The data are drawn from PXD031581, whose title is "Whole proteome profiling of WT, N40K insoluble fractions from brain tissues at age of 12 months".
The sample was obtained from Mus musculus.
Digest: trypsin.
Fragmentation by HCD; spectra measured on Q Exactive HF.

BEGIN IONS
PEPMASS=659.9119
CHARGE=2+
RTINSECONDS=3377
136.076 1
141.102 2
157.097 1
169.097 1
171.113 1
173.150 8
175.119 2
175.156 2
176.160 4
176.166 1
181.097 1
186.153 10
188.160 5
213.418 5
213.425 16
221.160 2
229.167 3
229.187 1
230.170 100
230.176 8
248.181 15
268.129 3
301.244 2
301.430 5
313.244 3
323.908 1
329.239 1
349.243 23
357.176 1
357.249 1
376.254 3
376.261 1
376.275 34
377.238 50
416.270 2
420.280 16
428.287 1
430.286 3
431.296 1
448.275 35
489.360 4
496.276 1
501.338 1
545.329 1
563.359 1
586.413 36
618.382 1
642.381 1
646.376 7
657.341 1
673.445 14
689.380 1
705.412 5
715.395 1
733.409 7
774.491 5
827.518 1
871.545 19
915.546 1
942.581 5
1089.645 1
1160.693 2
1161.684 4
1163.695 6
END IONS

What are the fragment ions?
y1 +K[+229.1629] 376.275
y2 +L 489.360
y3 +P 586.413
y4 +S 673.445
y5 +T 774.491
y6 +P 871.545
y7 +A 942.581
b1 +[+229.1629]-F 377.238
b2 +A 448.275
b3 +P 545.329
b4 +T 646.376
b5 +S 733.409
b5-H2O 715.395
a1 349.243
a2 420.280
a4 618.382
a5 705.412
internal AP-CO 141.102
internal AP 169.097
internal APTS 357.176
internal PTSPL 496.276
intact tag 230.170

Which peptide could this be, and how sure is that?
[+229.1629]-FAPTSPLK[+229.1629]
Confidence: 0.99
Competing matches: n/a